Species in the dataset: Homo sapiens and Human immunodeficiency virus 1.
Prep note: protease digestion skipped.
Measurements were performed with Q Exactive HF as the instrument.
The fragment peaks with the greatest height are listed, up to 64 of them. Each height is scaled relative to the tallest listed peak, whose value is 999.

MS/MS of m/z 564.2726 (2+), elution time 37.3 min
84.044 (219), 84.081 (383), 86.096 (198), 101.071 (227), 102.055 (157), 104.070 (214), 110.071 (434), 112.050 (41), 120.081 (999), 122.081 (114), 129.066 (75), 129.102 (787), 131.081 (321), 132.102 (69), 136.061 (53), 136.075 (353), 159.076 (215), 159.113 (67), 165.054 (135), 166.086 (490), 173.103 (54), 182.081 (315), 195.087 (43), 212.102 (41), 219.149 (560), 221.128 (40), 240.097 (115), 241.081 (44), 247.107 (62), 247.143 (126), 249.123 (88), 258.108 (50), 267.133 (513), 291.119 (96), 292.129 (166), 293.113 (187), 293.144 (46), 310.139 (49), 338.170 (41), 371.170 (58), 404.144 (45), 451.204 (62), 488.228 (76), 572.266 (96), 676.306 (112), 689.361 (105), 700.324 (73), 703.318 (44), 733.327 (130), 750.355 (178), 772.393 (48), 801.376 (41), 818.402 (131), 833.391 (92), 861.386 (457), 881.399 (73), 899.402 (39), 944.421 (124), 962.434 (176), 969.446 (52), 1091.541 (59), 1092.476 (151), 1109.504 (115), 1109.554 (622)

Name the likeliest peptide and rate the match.
FVKDAQEQY
Probability correct: 99%

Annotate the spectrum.
120.081 = Imm-F | 219.149 = a2 | 84.081 = Imm-K-NH3 | 136.075 = Imm-Y | 182.081 = y1 | 101.071 = Imm-Q | 84.044 = Imm-E-H2O | 293.113 = y2-NH3 | 292.129 = y2-H2O | 102.055 = Imm-E | 818.402 = b7 | 247.143 = b2 | 689.361 = b6 | 881.399 = y7 | 310.139 = y2 | 801.376 = b7-NH3

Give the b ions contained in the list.
b2, b6 and b7.

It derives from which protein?
Protein diaphanous homolog 1 (DIAPH1, O60610, Homo sapiens), residues 1093 to 1101.